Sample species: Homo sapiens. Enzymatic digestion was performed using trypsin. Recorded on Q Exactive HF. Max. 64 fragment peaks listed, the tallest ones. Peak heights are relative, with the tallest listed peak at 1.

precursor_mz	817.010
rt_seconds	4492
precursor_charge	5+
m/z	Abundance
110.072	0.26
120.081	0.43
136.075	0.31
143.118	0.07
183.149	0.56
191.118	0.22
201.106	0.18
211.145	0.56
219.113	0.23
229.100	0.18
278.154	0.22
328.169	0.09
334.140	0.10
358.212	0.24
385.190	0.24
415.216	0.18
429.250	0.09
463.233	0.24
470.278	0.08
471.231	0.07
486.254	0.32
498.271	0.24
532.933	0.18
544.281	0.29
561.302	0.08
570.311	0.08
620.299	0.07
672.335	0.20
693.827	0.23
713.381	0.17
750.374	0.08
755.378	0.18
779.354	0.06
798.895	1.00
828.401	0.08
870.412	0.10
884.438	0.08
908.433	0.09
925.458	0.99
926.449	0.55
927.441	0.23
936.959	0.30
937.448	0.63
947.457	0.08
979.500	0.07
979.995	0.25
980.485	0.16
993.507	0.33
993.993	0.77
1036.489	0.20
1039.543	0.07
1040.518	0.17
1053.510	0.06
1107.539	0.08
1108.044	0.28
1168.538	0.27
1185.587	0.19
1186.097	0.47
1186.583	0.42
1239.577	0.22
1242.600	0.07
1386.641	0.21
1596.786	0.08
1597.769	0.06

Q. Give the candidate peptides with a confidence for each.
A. AFITHGGANGIYEAIYHGIPM[Oxidation]VGVPLFADQPDNIAHMK (0.99)

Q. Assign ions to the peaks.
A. y2 278.15, y3 415.22, y4 486.25, y6 713.38, y7 828.40, y8 925.46, y8^2+ 463.23, y9 1053.51, y10 1168.54, y11 1239.58, y11^2+ 620.30, y12 1386.64, y12^2+ 693.83, y13^2+ 750.37, y14 1596.79, y14^2+ 798.90, y14^3+ 532.93, b2 219.11, b5 570.31, b8 755.38, b10 926.45, b11 1039.54, b17^2+ 908.43, b18^2+ 936.96, b19^2+ 993.51, y9-NH3 1036.49, y29-H2O^2+ 1597.77, b2-H2O 201.11, b12-NH3 1185.59, a2 191.12, int(IP-CO) 183.15, int(IP) 211.15, int(FAD) 334.14, int(PLF) 358.21, int(PLFA) 429.25, int(PLFAD) 544.28, int(PLFADQ) 672.34, immonium H 110.07, immonium F 120.08, immonium Y 136.08

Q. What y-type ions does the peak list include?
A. y2, y3, y4, y6, y7, y8, y9, y10, y11, y12, y13 and y14.

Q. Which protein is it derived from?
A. UDP-glucuronosyltransferase 2B4 (UGT2B4, P06133), residues 370 to 407.

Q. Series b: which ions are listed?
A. b2, b5, b8, b10, b11, b17, b18 and b19.